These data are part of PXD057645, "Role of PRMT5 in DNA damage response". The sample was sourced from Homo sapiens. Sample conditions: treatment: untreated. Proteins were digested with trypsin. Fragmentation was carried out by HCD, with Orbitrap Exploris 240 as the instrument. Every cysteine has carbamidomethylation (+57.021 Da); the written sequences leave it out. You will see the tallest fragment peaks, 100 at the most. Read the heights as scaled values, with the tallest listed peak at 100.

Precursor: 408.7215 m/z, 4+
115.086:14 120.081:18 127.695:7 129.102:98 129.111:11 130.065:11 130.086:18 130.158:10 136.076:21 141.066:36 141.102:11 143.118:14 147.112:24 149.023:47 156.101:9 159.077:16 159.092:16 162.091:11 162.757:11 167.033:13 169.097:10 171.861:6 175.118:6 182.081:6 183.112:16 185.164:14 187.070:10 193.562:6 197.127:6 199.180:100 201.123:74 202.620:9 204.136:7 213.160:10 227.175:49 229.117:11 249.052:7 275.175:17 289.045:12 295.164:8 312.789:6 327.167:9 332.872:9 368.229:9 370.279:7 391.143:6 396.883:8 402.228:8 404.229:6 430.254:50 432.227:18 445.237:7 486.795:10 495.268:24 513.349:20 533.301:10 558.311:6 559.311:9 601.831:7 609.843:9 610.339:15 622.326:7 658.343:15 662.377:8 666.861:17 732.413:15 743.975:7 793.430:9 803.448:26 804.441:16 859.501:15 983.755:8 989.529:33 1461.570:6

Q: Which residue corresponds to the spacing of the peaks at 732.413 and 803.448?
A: The separation is 71.035, consistent with alanine (A) at residue mass 71.037.

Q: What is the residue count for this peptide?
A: Its length is 14 residues.

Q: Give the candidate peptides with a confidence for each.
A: ADINTKWAATRWAK
Estimated confidence: 0.99

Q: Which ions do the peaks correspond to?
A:
147.11  y1
404.23  y3
202.62  y3++
732.41  y6
803.45  y7
402.23  y7++
989.53  y8
495.27  y8++
559.31  y9++
609.84  y10++
666.86  y11++
187.07  b2
129.10  y1-H2O
130.09  y1-NH3
201.12  y2-NH3
658.34  y11-NH3++
159.08  a2
159.09  W immonium

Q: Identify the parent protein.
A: Large ribosomal subunit protein eL14 (RPL14, P50914), residues 80 to 93.

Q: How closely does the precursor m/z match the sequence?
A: With a calculated m/z of 408.7218, the error comes to -0.7 ppm.

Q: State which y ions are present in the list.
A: y1, y3, y6, y7, y8, y9, y10 and y11.